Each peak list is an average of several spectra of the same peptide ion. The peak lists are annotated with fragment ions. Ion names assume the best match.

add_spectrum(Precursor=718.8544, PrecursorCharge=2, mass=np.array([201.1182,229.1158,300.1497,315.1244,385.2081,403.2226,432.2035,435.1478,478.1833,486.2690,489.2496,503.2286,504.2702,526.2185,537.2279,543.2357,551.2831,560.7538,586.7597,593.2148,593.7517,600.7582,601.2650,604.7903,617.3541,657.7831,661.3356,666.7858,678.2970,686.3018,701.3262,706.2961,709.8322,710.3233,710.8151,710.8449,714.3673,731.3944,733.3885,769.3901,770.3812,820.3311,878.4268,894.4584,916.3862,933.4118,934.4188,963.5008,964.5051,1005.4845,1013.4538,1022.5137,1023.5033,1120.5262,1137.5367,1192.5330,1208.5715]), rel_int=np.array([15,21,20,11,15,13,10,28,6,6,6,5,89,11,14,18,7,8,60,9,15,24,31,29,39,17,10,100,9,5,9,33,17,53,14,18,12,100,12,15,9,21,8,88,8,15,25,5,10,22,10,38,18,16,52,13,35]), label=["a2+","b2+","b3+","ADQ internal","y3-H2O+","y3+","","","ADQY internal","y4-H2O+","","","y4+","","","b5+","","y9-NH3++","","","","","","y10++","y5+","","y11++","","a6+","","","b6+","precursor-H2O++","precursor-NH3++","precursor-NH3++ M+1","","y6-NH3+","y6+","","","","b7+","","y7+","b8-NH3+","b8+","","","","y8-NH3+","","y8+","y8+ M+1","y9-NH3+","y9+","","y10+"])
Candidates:
* DIADQYNITQQK (firm)
Mods: none; Backbone bonds with an ion: 9 of 11; Residues the ladder does not order: Q10-K12

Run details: The origin of the sample is Zea mays. Dissociation method: CID.